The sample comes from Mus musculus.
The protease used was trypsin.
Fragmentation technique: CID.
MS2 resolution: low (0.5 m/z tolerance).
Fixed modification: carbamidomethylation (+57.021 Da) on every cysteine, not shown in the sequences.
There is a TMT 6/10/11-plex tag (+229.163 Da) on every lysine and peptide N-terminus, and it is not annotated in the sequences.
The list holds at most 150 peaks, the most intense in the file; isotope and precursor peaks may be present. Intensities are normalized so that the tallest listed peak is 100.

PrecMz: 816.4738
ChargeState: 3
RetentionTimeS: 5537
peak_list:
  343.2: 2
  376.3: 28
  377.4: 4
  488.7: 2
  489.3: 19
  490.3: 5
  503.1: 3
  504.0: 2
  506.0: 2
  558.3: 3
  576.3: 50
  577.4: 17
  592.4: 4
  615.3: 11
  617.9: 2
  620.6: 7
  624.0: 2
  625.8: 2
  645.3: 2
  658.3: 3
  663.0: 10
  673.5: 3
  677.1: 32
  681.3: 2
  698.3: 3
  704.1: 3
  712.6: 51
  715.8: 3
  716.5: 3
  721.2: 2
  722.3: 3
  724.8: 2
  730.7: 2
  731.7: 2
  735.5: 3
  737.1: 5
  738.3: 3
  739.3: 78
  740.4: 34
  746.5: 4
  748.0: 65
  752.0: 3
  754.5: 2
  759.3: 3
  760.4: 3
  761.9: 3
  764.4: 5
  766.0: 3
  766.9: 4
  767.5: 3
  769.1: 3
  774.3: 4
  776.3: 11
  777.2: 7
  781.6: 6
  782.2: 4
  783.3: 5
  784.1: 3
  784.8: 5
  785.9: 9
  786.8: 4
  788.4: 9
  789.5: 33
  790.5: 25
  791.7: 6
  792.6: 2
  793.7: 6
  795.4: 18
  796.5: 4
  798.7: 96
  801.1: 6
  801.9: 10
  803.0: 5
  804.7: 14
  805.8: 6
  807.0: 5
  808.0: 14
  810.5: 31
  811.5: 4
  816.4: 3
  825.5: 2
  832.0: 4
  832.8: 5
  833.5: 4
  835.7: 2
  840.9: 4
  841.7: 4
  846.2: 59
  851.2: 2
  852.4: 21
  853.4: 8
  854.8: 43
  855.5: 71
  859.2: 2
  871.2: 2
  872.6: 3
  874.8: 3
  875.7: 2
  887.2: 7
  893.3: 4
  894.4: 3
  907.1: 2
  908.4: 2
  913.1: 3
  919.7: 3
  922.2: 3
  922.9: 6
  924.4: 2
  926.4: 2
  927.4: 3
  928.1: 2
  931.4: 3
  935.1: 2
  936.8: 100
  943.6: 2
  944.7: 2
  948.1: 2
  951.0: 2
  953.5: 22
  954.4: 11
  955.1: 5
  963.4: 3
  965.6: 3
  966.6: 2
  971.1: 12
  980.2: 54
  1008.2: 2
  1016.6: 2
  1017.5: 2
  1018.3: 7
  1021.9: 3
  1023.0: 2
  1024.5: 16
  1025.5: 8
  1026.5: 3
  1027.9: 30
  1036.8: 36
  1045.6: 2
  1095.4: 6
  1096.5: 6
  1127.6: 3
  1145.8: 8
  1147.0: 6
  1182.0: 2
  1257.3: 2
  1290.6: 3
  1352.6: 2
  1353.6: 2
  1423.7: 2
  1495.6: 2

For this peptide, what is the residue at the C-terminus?
K = lysine.

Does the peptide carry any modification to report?
None.

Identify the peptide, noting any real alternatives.
1) RVGVFSYGSGLAATLYSLK, near certain

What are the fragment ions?
376.3 (y1); 489.3 (y2); 576.3 (y3); 739.3 (y4); 852.4 (y5); 953.5 (y6); 1024.5 (y7); 788.4 (b5); 1423.7 (b12); 712.6 (b12++); 748.0 (b13++); 798.7 (b14++); 854.8 (b15++); 936.8 (b16++); 980.2 (b17++); 1036.8 (b18++); 558.3 (y3-H2O); 789.5 (b14-H2O++); 971.1 (b17-H2O++); 677.1 (y11++ or b11++); 1027.9 (b18-NH3++ or b18-H2O++); 810.5 (precursor-H2O+++); 377.4 (y1 M+1); 490.3 (y2 M+1); 577.4 (y3 M+1); 740.4 (y4 M+1); 853.4 (y5 M+1); 954.4 (y6 M+1); 1025.5 (y7 M+1)